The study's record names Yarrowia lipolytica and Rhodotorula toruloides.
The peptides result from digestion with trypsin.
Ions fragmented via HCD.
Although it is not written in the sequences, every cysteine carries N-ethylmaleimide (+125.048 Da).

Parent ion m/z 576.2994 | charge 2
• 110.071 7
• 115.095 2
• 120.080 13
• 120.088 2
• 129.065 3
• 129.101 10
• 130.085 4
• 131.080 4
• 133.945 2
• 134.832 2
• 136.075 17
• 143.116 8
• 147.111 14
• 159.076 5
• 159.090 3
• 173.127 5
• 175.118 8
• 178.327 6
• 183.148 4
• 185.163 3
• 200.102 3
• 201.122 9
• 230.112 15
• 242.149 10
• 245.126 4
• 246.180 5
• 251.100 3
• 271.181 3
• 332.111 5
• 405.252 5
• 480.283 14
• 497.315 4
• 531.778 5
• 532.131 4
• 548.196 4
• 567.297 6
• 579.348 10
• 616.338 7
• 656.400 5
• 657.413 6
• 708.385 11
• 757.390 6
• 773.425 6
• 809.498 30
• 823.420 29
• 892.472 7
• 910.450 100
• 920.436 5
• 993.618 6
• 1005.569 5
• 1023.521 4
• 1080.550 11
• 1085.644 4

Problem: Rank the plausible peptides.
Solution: AGLSDQ(+0.98)VSFVK
Match confidence: 99%

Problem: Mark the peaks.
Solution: 147.111: y1 +K | 246.180: y2 +V | 480.283: y4 +SF | 579.348: y5 +V | 708.385: y6 +Q(+0.98) | 823.420: y7 +D | 910.450: y8 +S | 1023.521: y9 +L | 1080.550: y10 +G | 129.065: b2 +AG | 242.149: b3 +L | 129.101: y1-H2O | 130.085: y1-NH3 | 531.778: y10-H2O++ | 567.297: p-H2O++ | 173.127: int LS-CO | 201.122: int LS | 120.080: imm F